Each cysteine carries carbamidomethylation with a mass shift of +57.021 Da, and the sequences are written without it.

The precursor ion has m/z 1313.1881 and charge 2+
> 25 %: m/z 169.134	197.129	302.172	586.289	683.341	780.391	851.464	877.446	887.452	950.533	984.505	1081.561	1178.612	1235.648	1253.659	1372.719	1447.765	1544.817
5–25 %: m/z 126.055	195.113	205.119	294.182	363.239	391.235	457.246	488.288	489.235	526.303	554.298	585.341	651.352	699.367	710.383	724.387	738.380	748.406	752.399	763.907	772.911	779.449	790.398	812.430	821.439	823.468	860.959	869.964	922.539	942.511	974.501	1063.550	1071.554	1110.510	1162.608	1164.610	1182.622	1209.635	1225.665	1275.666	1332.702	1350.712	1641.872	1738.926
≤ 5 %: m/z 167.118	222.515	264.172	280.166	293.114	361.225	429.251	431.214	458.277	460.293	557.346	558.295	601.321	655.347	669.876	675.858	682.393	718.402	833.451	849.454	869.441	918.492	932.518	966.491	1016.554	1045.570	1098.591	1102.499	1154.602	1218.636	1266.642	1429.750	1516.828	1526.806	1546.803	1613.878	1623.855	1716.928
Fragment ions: 205.119 y2 +VS, 302.172 y3 +P, 431.214 y4 +E, 790.398 y7 +PVY, 887.452 y8 +P, 984.505 y9 +P, 1178.612 y11 +PP, 1275.666 y12 +P, 1372.719 y13 +P, 601.321 b5, 738.380 b6 +H, 851.464 b7 +L, 950.533 b8 +V, 1182.622 b10 +MT, 1253.659 b11 +A, 1350.712 b12 +P, 675.858 b12++, 1447.765 b13 +P, 724.387 b13++, 1544.817 b14 +P, 772.911 b14++, 1641.872 b15 +P, 821.439 b15++, 1738.926 b16 +P, 869.964 b16++, 918.492 b17++ +P, 1016.554 b19++ +PV, 1162.608 b21++ +YE, 869.441 y8-H2O, 966.491 y9-H2O, 833.451 b7-H2O, 932.518 b8-H2O, 1164.610 b10-H2O, 1235.648 b11-H2O, 1332.702 b12-H2O, 1429.750 b13-H2O, 1526.806 b14-H2O, 763.907 b14-H2O++, 1623.855 b15-H2O, 812.430 b15-H2O++, 860.959 b16-H2O++, 710.383 a6, 823.468 a7, 922.539 a8, 1225.665 a11, 1516.828 a14, 1613.878 a15, 167.118 internal PP-CO, 169.134 internal PV-CO, 195.113 internal PP, 197.129 internal PV, 293.114 internal YE, 294.182 internal PPV, 391.235 internal PPPV, 457.246 internal PPVY, 488.288 internal PPPPV, 489.235 internal PVYE, 554.298 internal PPPVY, 585.341 internal PPPPPV, 586.289 internal PPVYE, 651.352 internal PPPPVY, 683.341 internal PPPVYE
Leading candidate: TKEELHLVMTAPPPPPPPVYEPVS (very strong, 99%)
Modifications: none
Formula: C122H189N27O35S
Observed mass: 2624.362 Da

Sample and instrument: Organism of origin: Homo sapiens. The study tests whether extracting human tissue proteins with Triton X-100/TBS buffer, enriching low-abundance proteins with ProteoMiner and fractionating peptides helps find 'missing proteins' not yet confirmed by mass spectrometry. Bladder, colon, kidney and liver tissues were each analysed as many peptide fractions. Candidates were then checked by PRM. Sample details: material: bladder tissue; method: LC-MS/MS, Q Exactive HF. These are HCD spectra.